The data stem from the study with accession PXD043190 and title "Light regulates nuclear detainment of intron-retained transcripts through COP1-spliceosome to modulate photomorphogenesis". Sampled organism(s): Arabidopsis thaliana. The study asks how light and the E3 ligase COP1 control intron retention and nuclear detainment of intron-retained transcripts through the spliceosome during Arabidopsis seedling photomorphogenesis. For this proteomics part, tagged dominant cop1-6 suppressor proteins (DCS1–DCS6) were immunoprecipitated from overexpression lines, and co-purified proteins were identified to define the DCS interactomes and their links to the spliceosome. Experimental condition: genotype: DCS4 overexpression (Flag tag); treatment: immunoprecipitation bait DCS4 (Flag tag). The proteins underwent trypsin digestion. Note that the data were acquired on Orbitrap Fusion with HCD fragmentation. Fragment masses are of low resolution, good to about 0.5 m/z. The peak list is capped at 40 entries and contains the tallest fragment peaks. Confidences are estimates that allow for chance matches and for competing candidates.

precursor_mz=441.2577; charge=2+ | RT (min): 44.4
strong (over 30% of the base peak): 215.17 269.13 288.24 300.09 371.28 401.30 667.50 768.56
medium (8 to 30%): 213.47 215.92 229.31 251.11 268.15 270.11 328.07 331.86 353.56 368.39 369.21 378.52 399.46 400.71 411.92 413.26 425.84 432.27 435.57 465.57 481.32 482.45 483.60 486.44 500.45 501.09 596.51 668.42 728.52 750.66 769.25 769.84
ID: ITADIVLH
Match probability: 99%
Modified residues: none; Molecular formula: C40H68N10O12; Theoretical neutral mass: 880.5018 Da; Intensity explained: 48%; Bonds covered: 6 of 7; Observed mass: 880.501 Da; Cleavage: one end was not made by the enzyme
Marked peaks: 215.17 (b2); 268.15 (b3-H2O); 269.13 (y2); 368.39 (y3); 401.30 (b4); 432.27 (parent-H2O²⁺); 481.32 (y4); 596.51 (y5); 667.50 (y6); 668.42 (y6 iso1); 768.56 (y7)